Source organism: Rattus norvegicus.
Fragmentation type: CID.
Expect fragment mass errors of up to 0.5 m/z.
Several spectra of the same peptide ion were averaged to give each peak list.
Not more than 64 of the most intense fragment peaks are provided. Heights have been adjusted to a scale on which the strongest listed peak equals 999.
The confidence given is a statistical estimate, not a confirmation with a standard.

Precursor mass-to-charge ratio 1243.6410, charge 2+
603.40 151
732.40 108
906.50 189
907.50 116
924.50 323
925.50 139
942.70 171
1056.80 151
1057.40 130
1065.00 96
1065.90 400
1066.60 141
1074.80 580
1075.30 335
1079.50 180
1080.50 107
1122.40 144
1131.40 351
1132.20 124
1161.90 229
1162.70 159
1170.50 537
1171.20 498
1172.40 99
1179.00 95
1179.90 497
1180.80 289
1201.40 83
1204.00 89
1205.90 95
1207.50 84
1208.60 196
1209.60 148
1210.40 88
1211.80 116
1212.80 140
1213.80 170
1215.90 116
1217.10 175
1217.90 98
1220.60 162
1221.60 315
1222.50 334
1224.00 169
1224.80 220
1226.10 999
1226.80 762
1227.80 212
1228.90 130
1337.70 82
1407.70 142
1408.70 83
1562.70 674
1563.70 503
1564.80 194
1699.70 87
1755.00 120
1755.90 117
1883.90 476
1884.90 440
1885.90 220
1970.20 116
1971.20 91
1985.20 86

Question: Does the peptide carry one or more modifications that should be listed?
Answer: Yes. Modification entry: carbamidomethylation on C18.

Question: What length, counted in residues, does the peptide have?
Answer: 21 amino acid residues.

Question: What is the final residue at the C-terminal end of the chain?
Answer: Lysine (K).

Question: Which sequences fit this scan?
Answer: KPIYTPSHPKEESFLSQC(cam)PIK, 0.99

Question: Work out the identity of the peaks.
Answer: 603.40: b5, 732.40: y6, 906.50: b8-H2O, 924.50: b8, 925.50: b8 iso1, 942.70: y16 2+, 1074.80: y18 2+, 1079.50: y9, 1080.50: y9 iso1, 1131.40: y19 2+, 1170.50: b20 2+ or y20-H2O 2+, 1179.90: y20 2+, 1208.60: y10, 1209.60: y10 iso1, 1337.70: y11, 1407.70: b12, 1408.70: b12 iso1, 1562.70: y13, 1563.70: y13 iso1, 1699.70: y14, 1755.00: b15, 1755.90: b15 iso1, 1883.90: y16, 1884.90: y16 iso1